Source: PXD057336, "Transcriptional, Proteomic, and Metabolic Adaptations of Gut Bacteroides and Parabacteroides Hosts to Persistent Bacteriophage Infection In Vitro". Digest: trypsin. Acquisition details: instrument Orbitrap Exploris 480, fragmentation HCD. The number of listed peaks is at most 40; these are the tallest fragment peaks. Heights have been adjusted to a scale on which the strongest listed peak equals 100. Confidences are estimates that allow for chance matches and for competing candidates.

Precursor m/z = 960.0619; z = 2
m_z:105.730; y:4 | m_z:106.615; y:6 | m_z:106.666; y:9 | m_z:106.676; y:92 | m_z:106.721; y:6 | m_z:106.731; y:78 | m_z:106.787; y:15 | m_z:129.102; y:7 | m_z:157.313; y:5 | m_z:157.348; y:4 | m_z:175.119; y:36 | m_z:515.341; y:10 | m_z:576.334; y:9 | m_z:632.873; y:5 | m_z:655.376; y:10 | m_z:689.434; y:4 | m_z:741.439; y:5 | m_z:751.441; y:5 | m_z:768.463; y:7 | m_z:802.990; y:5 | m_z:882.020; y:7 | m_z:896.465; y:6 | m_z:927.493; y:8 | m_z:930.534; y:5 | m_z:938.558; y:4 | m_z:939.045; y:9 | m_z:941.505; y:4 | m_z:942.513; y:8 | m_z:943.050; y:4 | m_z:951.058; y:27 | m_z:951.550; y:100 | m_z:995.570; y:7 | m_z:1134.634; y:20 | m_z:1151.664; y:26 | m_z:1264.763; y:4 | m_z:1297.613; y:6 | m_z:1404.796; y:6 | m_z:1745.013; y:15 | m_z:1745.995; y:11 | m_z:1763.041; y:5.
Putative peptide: VSQLNLLPQGKPEALRR - 90%
Modified residues: none; Precursor mass error: -1.0 ppm; Explained intensity: 48%; Backbone bonds with an ion: 6 of 16; Neutral mass: 1918.109 Da
Annotated peaks:
m_z:105.730; y:4; label:unassigned | m_z:106.615; y:6; label:unassigned | m_z:106.666; y:9; label:unassigned | m_z:106.676; y:92; label:unassigned | m_z:106.721; y:6; label:unassigned | m_z:106.731; y:78; label:unassigned | m_z:106.787; y:15; label:unassigned | m_z:129.102; y:7; label:unassigned | m_z:157.313; y:5; label:unassigned | m_z:157.348; y:4; label:unassigned | m_z:175.119; y:36; label:y1 | m_z:515.341; y:10; label:y4 | m_z:576.334; y:9; label:y10++ | m_z:632.873; y:5; label:y11++ | m_z:655.376; y:10; label:b6 | m_z:689.434; y:4; label:unassigned | m_z:741.439; y:5; label:y6 | m_z:751.441; y:5; label:b7-NH3 | m_z:768.463; y:7; label:b7 | m_z:802.990; y:5; label:y14++ | m_z:882.020; y:7; label:unassigned | m_z:896.465; y:6; label:unassigned | m_z:927.493; y:8; label:unassigned | m_z:930.534; y:5; label:unassigned | m_z:938.558; y:4; label:unassigned | m_z:939.045; y:9; label:unassigned | m_z:941.505; y:4; label:unassigned | m_z:942.513; y:8; label:unassigned | m_z:943.050; y:4; label:unassigned | m_z:951.058; y:27; label:parent-H2O++ | m_z:951.550; y:100; label:parent-NH3++ | m_z:995.570; y:7; label:unassigned | m_z:1134.634; y:20; label:y10-NH3 | m_z:1151.664; y:26; label:y10 | m_z:1264.763; y:4; label:y11 | m_z:1297.613; y:6; label:unassigned | m_z:1404.796; y:6; label:b13 | m_z:1745.013; y:15; label:b16 | m_z:1745.995; y:11; label:unassigned | m_z:1763.041; y:5; label:unassigned.